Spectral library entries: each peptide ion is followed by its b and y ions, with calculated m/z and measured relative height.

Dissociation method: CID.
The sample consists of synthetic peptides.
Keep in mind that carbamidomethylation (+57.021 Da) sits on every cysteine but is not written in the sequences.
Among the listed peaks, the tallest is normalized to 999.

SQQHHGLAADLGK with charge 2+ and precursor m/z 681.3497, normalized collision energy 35
[204.134,71] y2
[216.098,36] b2
[317.218,559] y3
[344.156,59] b3
[372.716,12] y8²⁺
[394.694,24] b7²⁺
[430.212,36] b8²⁺
[432.245,155] y4
[441.246,36] y9²⁺
[465.731,36] b9²⁺
[481.215,214] b4
[503.282,143] y5
[509.775,143] y10²⁺
[523.244,428] b10²⁺
[574.320,404] y6
[579.786,250] b11²⁺
[608.297,238] b12²⁺
[618.274,404] b5
[637.834,59] y12²⁺
[675.296,48] b6
[687.404,36] y7
[744.425,773] y8
[788.380,285] b7
[859.417,226] b8
[881.484,761] y9
[930.454,238] b9
[1018.543,380] y10
[1045.481,999] b10
[1146.601,48] y11
[1158.565,297] b11
[1215.587,119] b12

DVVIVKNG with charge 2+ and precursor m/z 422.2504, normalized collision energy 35
[190.082,100] y2
[215.103,559] b2
[314.171,649] b3
[315.203,340] y6²⁺
[318.177,140] y3
[364.737,20] y7²⁺
[384.734,80] b7²⁺
[417.246,160] y4
[427.255,80] b4
[526.324,420] b5
[530.330,859] y5
[629.398,999] y6
[654.419,110] b6
[768.461,10] b7

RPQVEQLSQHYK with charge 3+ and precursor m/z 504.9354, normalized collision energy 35
[147.113,20] y1
[191.614,20] b3²⁺
[241.148,30] b4²⁺
[254.161,293] b2
[288.150,20] y4²⁺
[305.669,131] b5²⁺
[310.176,242] y2
[331.666,151] y5²⁺
[369.698,323] b6²⁺
[382.220,172] b3
[388.208,172] y6²⁺
[426.240,262] b7²⁺
[447.235,172] y3
[452.238,141] y7²⁺
[469.756,131] b8²⁺
[481.288,383] b4
[516.759,40] y8²⁺
[533.786,20] b9²⁺
[566.293,30] y9²⁺
[575.294,151] y4
[602.315,343] b10²⁺
[610.331,434] b5
[630.323,121] y10²⁺
[662.326,999] y5
[678.849,81] y11²⁺
[683.847,404] b11²⁺
[738.389,605] b6
[775.410,434] y6
[851.473,91] b7
[903.468,111] y7
[938.505,20] b8
[1032.511,30] y8
[1066.564,50] b9

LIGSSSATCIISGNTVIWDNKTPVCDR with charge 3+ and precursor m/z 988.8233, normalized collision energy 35
[371.229,20] b4
[450.177,10] y3
[458.261,10] b5
[545.293,20] b6
[616.330,30] b7
[645.798,100] y10²⁺
[646.298,210] y5
[702.340,120] y11²⁺
[717.378,30] b8
[747.345,80] y6
[751.875,50] y12²⁺
[802.398,20] y13²⁺
[859.420,150] y14²⁺
[875.440,30] y7
[877.408,60] b9
[887.931,430] y15²⁺
[931.447,609] y16²⁺
[1044.531,260] y18²⁺
[1103.577,80] b11
[1104.510,90] y9
[1109.562,10] b21²⁺
[1124.546,410] y19²⁺
[1160.086,30] b22²⁺
[1175.070,749] y20²⁺
[1190.609,50] b12
[1208.612,30] b23²⁺
[1210.589,350] y21²⁺
[1247.630,20] b13
[1254.104,420] y22²⁺
[1258.147,30] b24²⁺
[1290.590,70] y10
[1297.620,410] y23²⁺
[1341.136,120] y24²⁺
[1361.673,90] b14
[1369.647,999] y25²⁺
[1395.676,40] b26²⁺
[1403.674,20] y11
[1426.189,20] y26²⁺
[1462.721,10] b15
[1502.742,10] y12
[1561.789,10] b16
[1674.873,20] b17
[1975.979,10] b19

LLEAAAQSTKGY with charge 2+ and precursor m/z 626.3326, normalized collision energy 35
[182.081,70] y1
[227.175,200] b2
[239.103,529] y2
[342.172,20] y6²⁺
[356.218,130] b3
[367.198,300] y3
[413.209,10] y8²⁺
[427.255,170] b4
[468.245,200] y4
[498.292,380] b5
[507.285,120] b10²⁺
[513.249,130] y10²⁺
[535.796,360] b11²⁺
[555.277,509] y5
[569.329,340] b6
[683.336,300] y6
[697.388,350] b7
[754.373,579] y7
[784.420,130] b8
[825.410,340] y8
[885.468,260] b9
[896.447,310] y9
[1013.563,999] b10
[1025.490,440] y10
[1070.584,340] b11
[1138.574,20] y11